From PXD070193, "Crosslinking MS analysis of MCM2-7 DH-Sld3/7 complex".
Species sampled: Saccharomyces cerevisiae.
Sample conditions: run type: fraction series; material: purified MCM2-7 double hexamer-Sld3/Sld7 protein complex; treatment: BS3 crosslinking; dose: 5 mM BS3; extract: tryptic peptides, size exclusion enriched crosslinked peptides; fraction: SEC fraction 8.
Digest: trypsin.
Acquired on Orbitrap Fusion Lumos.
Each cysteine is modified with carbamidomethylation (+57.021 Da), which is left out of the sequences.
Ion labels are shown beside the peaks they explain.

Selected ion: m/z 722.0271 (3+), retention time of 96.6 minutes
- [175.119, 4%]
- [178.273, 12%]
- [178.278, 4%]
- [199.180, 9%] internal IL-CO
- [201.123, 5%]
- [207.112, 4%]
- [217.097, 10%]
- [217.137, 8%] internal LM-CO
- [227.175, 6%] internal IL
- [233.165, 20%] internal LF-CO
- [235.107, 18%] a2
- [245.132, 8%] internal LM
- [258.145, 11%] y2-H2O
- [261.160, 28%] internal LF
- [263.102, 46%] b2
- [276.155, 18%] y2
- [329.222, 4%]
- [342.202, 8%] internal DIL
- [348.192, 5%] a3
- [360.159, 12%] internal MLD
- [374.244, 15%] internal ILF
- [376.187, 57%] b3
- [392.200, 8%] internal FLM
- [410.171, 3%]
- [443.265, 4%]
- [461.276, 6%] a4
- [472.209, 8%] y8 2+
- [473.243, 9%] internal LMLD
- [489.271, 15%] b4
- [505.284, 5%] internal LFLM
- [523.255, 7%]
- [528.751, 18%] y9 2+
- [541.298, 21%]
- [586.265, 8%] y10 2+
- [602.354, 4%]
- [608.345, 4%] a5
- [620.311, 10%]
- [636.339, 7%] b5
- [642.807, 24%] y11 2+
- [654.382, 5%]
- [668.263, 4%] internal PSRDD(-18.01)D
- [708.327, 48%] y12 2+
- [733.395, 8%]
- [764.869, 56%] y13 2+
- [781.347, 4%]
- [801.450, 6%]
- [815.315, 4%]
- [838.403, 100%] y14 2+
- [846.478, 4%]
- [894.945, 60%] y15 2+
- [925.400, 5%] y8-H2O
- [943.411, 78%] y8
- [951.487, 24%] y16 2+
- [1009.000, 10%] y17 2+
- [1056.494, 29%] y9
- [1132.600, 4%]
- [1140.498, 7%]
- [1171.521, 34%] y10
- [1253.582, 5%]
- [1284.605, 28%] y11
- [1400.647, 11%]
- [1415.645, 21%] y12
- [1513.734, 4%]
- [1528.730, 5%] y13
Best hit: FDILFLMLDIPSRDD(-18.01)DEK
Confidence in the match: very weak
Other contenders: FDILFLMLDIPSRD(-18.01)DDEK (very weak); FDILFLMLDIPSRDDD(-18.01)EK (very weak); FDILFLMLDIPS(-18.01)RDDDEK (very weak)
Source protein: DNA replication licensing factor MCM7 (MCM7, P38132)
Residues: 594-611
Precursor neutral mass: 2163.059 Da